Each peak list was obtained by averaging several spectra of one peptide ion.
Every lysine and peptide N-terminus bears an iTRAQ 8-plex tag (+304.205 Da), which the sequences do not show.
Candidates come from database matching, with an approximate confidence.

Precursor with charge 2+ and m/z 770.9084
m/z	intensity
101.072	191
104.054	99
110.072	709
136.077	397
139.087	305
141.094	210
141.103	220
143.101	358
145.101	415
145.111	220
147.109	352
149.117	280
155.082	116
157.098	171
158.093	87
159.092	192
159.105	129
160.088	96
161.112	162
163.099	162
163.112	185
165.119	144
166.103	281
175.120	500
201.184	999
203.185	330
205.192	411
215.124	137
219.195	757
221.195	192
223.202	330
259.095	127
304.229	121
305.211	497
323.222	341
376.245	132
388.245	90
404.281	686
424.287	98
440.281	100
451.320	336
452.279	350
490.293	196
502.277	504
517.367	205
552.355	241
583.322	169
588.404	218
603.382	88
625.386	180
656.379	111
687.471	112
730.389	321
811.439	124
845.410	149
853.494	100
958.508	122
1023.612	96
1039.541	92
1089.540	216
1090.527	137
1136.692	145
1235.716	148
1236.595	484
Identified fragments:
  101.072 Imm-Q
  104.054 Imm-M
  158.093 y1-NH3
  175.120 y1
  305.211 tag ion
  424.287 a1
  452.279 b1
  502.277 y4
  583.322 b2
  730.389 y6
  811.439 b4
  845.410 y7
  958.508 y8
  1039.541 b6
  1089.540 y9
  1090.527 y9 iso1
Potential peptides:
- FMIDIDQAQR | near certain
Molecular formula: C60[13C]7H109N18[15N]O20S | Theoretical neutral mass: 1539.8022 Da | Cleavages seen: 6 of 9 | Source protein: Guanosine-5'-triphosphate,3'-diphosphate pyrophosphatase (gppA, P25552) | Residues the ladder does not order: I5-D6, Q7-Q9

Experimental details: Sample organism: Escherichia coli. These are HCD spectra.